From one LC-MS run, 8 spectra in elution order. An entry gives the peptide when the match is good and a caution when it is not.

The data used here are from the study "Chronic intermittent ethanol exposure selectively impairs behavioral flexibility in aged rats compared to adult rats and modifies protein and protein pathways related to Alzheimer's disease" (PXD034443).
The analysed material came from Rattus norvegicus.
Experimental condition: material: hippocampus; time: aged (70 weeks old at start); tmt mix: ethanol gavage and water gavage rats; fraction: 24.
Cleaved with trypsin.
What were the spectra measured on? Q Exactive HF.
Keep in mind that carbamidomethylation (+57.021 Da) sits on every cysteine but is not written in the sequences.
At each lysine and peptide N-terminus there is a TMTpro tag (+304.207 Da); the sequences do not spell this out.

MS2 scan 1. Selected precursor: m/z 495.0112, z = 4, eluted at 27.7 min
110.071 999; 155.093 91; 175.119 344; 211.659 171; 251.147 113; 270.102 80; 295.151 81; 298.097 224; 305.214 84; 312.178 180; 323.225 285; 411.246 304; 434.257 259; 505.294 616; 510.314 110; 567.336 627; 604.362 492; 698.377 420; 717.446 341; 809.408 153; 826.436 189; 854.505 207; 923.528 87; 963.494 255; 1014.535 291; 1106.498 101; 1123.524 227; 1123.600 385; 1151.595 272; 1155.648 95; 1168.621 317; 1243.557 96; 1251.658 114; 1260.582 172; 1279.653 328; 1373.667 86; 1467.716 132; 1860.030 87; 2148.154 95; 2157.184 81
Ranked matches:
- EAVLHCHQMGVVHR - 99%
Backbone bonds with an ion: 13 of 13 | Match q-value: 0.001 | Neutral mass: 1976.016 Da | Specificity: one end was not made by the enzyme
Fragment ions: 175.119: y1+ | 312.178: y2+ | 411.246: y3+ | 510.314: y4+ | 567.336: y5+ | 698.377: y6+ | 826.436: y7+ | 963.494: y8+ | 1123.524: y9+ | 1260.582: y10+ | 1373.667: y11+ | 434.257: b1+ | 505.294: b2+ | 604.362: b3+ | 717.446: b4+ | 854.505: b5+ | 1014.535: b6+ | 1151.595: b7+ | 1279.653: b8+ | 1467.716: b10+ | 295.151: y2-NH3+ | 809.408: y7-NH3+ | 1106.498: y9-NH3+ | 1243.557: y10-NH3+ | 1123.600: a7+ | 1251.658: a8+ | 270.102: int. HC-CO | 298.097: int. HC | 110.071: imm(H) | 305.214: cleaved tag

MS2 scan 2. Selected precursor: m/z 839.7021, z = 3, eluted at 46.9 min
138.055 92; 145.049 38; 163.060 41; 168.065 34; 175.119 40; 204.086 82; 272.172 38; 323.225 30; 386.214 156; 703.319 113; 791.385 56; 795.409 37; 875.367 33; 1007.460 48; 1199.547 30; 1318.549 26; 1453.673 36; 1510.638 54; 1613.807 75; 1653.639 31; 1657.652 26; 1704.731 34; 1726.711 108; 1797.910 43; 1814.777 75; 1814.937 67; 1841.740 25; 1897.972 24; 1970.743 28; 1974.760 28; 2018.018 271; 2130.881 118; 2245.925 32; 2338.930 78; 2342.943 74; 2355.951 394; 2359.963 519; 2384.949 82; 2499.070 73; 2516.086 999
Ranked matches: unassigned
Neutral mass: 2516.084 Da

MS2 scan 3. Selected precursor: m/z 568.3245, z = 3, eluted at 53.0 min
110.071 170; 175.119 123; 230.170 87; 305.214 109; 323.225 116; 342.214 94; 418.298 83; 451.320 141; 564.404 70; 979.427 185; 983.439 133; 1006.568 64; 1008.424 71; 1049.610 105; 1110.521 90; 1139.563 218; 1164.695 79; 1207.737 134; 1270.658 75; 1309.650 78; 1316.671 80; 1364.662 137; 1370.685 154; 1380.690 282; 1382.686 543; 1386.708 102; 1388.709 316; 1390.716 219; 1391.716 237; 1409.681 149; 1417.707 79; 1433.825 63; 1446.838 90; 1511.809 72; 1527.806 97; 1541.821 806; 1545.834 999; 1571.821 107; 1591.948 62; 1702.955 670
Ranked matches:
- LQAANAEDIK + a sodium ion in place of a proton (+21.982 Da) (site open) - 35%
Neutral mass: 1701.952 Da
Fragment ions: 451.320: y1+ | 564.404: y2+ | 418.298: b1+ | 1139.563: b8+ | 1702.955: precursor+ | 305.214: cleaved tag

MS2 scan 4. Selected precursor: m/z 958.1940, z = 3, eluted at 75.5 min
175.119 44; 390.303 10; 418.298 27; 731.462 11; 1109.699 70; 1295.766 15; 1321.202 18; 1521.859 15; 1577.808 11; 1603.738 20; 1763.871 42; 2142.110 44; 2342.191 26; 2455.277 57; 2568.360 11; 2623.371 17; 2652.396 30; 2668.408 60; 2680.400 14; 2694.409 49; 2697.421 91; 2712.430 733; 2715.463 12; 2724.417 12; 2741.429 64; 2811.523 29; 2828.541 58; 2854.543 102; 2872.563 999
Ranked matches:
- IIAEGANGPTTPEADKIFLER plus a sodium ion in place of a proton (+21.982 Da), site not determined - 40%
Neutral mass: 2871.560 Da
Fragment ions: 175.119: y1+ | 1109.699: y6+ | 1295.766: y8+ | 2142.110: y17+ | 2342.191: y19+ | 2455.277: y20+ | 418.298: b1+ | 731.462: b4+ | 1577.808: b13+ | 1763.871: b15+ | 390.303: a1+ | 2872.563: precursor+

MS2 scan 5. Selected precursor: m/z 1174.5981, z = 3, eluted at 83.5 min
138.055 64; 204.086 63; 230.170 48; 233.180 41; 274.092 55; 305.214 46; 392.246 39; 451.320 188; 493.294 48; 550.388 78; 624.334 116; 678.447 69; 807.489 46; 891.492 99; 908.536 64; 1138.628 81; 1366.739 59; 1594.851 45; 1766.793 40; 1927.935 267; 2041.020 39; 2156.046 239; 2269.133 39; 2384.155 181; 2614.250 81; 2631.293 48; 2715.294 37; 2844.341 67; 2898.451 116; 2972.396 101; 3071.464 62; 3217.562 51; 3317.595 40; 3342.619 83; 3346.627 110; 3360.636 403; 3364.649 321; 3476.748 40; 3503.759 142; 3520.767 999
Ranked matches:
- STMPGLPTRPCFYDIDLDTETEQVK - 99%
Backbone bonds with an ion: 14 of 24 | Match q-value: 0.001 | From protein: Monofunctional C1-tetrahydrofolate synthase, mitochondrial (Mthfd1l, B2GUZ3) | Neutral mass: 3520.772 Da | Specificity: one end was not made by the enzyme
Fragment ions: 451.320: y1+ | 550.388: y2+ | 678.447: y3+ | 807.489: y4+ | 908.536: y5+ | 1138.628: y7+ | 1366.739: y9+ | 1594.851: y11+ | 2631.293: y19+ | 2898.451: y22+ | 392.246: b1+ | 493.294: b2+ | 624.334: b3+ | 891.492: b6+ | 1927.935: b14+ | 2041.020: b15+ | 2156.046: b16+ | 2269.133: b17+ | 2384.155: b18+ | 2614.250: b20+ | 2715.294: b21+ | 2844.341: b22+ | 2972.396: b23+ | 3071.464: b24+ | 305.214: cleaved tag

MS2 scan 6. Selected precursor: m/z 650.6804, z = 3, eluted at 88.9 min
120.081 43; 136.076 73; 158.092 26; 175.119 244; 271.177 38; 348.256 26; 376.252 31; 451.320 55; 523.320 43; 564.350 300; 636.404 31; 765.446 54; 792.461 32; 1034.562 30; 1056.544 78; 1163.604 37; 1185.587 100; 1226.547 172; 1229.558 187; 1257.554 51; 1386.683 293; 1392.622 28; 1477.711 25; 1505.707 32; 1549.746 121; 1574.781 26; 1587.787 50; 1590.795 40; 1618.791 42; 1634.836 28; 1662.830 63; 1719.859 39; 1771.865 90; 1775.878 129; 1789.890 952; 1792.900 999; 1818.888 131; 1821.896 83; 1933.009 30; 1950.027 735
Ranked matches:
- AFLEENQLDYIIR plus a sodium ion in place of a proton (+21.982 Da), site not determined - 90%
Neutral mass: 1949.019 Da
Fragment ions: 175.119: y1+ | 564.350: y4+ | 792.461: y6+ | 1034.562: y8+ | 1185.587: y9+ | 1574.781: y12+ | 376.252: b1+ | 523.320: b2+ | 636.404: b3+ | 765.446: b4+ | 1386.683: b9+ | 1549.746: b10+ | 1662.830: b11+ | 158.092: y1-NH3+ | 271.177: y2-NH3+ | 348.256: a1+ | 1634.836: a11+ | 1950.027: precursor+ | 120.081: imm(F) | 136.076: imm(Y)

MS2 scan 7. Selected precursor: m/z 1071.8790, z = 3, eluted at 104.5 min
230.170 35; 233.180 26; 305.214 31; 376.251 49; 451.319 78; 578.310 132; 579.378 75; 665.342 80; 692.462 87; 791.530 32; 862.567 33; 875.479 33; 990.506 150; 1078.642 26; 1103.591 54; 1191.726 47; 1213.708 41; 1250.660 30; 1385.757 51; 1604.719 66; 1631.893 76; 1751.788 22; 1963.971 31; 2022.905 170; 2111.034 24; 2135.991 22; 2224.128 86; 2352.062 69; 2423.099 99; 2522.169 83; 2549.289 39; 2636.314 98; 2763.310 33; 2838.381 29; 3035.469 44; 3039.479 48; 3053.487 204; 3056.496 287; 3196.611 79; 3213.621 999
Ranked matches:
- ASDSPIDLFCGDFVGDISEAVIQK with a sodium ion in place of a proton (+21.982 Da) (unlocalised) - 90%
From protein: Guanine deaminase (Gda, Q9WTT6) | Neutral mass: 3212.615 Da
Fragment ions: 451.319: y1+ | 579.378: y2+ | 692.462: y3+ | 791.530: y4+ | 862.567: y5+ | 1078.642: y7+ | 1191.726: y8+ | 1963.971: y15+ | 2111.034: y16+ | 2224.128: y17+ | 2549.289: y20+ | 2636.314: y21+ | 2838.381: y23+ | 376.251: b1+ | 578.310: b3+ | 665.342: b4+ | 875.479: b6+ | 990.506: b7+ | 1103.591: b8+ | 1250.660: b9+ | 1604.719: b12+ | 1751.788: b13+ | 2022.905: b16+ | 2135.991: b17+ | 2352.062: b19+ | 2423.099: b20+ | 2522.169: b21+ | 2763.310: b23+ | 3213.621: precursor+ | 305.214: cleaved tag

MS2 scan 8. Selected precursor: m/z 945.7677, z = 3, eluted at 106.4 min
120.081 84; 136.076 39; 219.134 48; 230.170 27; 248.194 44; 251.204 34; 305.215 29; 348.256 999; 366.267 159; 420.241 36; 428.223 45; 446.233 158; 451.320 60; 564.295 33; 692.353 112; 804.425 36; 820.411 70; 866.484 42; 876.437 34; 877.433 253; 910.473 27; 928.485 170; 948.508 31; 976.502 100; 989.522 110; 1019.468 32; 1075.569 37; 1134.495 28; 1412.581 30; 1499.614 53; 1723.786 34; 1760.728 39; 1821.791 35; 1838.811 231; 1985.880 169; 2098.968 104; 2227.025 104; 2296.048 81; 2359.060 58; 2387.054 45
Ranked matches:
- DSGQQGVVNFSYDDFIQCVMTV + a sodium ion in place of a proton (+21.982 Da) (site open) - 90%
From protein: Sorcin (Sri, A0ABK0LJ61) | Neutral mass: 2834.281 Da
Fragment ions: 219.134: y2+ | 1412.581: y11+ | 1499.614: y12+ | 1760.728: y14+ | 420.241: b1+ | 564.295: b3+ | 692.353: b4+ | 820.411: b5+ | 877.433: b6+ | 976.502: b7+ | 1075.569: b8+ | 1723.786: b13+ | 1838.811: b14+ | 1985.880: b15+ | 2098.968: b16+ | 2227.025: b17+ | 2387.054: b18+ | 1821.791: b14-NH3+ | 948.508: a7+ | 2359.060: a18+ | 120.081: imm(F) | 136.076: imm(Y) | 305.215: cleaved tag